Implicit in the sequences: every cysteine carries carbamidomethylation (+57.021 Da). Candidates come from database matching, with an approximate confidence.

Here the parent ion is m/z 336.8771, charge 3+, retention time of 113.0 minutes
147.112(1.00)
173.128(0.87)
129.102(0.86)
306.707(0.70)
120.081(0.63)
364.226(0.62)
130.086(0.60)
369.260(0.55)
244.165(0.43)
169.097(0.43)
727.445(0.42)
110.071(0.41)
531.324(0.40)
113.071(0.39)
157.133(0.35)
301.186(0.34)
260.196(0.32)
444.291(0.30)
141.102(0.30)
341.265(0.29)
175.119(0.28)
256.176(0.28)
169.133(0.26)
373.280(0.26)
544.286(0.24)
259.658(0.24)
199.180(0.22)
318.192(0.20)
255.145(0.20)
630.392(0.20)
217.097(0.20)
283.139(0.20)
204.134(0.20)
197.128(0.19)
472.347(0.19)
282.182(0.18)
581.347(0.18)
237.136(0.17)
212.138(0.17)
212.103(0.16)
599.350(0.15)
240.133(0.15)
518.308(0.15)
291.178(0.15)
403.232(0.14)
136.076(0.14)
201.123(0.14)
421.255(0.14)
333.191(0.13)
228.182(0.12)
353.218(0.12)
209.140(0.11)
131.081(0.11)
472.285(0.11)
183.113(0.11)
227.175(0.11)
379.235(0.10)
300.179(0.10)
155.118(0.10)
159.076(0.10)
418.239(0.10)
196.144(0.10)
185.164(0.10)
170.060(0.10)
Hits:
- PALPVIRDK (firm, 99%)
Elemental formula: C46H81N13O12 | Precursor error: -3.3 ppm | Share of listed intensity explained: 33% | Backbone bonds with an ion: 6 of 8 | Taxon: Homo sapiens | Observed mass: 1007.609 Da | Order taken from the database: P1-A2, R7-D8
Peaks accounted for:
mz,ion
129.102,y1-H2O
130.086,y1-NH3
141.102,a2
147.112,y1
169.097,b2
282.182,b3
364.226,y6++
369.260,internal VIR
379.235,b4
418.239,y3
531.324,y4
630.392,y5
727.445,y6

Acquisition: Species of origin: Homo sapiens. Proteins were proteolysed with trypsin. The experiment used HCD for fragmentation.